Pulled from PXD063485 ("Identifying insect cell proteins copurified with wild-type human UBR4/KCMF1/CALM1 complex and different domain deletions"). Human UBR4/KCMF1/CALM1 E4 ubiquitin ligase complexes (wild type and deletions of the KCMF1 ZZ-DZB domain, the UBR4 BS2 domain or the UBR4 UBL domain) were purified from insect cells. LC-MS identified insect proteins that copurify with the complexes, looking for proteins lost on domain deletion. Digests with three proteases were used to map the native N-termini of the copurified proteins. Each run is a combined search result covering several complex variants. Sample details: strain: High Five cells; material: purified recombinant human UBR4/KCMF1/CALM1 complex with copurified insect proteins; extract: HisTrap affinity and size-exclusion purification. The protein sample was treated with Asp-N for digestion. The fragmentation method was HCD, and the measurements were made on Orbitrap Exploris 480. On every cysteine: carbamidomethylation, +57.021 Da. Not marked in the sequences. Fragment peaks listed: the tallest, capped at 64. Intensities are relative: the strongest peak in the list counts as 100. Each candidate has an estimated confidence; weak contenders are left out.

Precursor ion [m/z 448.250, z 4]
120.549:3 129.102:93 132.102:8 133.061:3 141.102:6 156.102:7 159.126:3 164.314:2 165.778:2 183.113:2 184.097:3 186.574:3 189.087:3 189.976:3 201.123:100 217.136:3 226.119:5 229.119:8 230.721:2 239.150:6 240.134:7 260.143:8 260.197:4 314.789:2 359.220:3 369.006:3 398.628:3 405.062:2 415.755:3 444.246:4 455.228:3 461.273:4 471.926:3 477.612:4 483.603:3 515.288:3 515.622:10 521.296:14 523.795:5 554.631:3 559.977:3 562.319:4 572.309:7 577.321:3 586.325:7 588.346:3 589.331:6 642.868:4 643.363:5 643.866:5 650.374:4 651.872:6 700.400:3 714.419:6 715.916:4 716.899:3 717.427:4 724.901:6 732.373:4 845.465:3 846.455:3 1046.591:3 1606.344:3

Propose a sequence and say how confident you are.
DIMKQKSELKQSNKL 99%

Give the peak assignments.
132.102: y1+ +L | 260.197: y2+ +K | 461.273: y4+ +SN | 589.331: y5+ +Q | 717.427: y6+ +K | 359.220: y6++ | 415.755: y7++ +L | 1046.591: y9+ +SE | 523.795: y9++ | 651.872: y11++ +QK | 715.916: y12++ +K | 477.612: y12+++ | 521.296: y13+++ +M | 229.119: b2+ +DI | 444.246: y4-NH3+ | 572.309: y5-NH3+ | 700.400: y6-NH3+ | 515.288: y9-NH3++ | 642.868: y11-H2O++ | 643.363: y11-NH3++ | 201.123: a2+ | 260.143: internal-MK | 643.866: y11-NH3++ iso1

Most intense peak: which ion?
Identity of m/z 201.123: a2+ - the first 2 residues (DI), charge 1+, minus CO.

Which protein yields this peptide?
Kinesin-like protein KIF20B isoform X1 (LOC113499871, A0A7E5W7P1), residues 871 to 885.

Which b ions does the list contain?
b2.

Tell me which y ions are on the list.
y1, y2, y4, y5, y6, y7, y9, y11, y12 and y13.